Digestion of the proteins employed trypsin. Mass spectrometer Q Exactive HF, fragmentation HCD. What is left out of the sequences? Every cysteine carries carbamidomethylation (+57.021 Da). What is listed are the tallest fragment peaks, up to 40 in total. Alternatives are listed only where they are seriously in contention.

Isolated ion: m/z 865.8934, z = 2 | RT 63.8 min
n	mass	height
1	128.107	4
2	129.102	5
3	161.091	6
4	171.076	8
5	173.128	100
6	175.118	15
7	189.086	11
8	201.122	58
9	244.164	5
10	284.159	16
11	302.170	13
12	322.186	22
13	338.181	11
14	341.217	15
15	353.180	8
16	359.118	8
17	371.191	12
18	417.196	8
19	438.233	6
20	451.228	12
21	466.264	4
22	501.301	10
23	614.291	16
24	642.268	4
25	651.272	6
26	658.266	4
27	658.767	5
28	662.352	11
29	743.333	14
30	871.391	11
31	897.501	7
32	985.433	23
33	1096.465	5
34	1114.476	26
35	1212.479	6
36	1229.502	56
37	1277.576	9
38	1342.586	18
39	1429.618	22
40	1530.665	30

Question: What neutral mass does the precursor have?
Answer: M = (m/z − 1.00728) × 2 = 1729.772 Da.

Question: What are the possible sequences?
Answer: TVTSLDENQEYEFR
Reliability: 0.99

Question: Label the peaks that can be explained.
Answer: {"internal TS-CO": 161.09, "internal TS-H2O": 171.08, "a2": 173.13, "y1": 175.12, "internal TS": 189.09, "b2": 201.12, "b3-H2O": 284.16, "b3": 302.17, "y2": 322.19, "internal DEN": 359.12, "b4-H2O": 371.19, "internal TSLD": 417.20, "y3": 451.23, "y4": 614.29, "y5": 743.33, "y6": 871.39, "y7": 985.43, "y8-H2O": 1096.47, "y8": 1114.48, "y9-NH3": 1212.48, "y9": 1229.50, "y10": 1342.59, "y11": 1429.62, "y12": 1530.67}

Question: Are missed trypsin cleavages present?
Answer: None.

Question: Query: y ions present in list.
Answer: y1, y2, y3, y4, y5, y6, y7, y8, y9, y10, y11 and y12.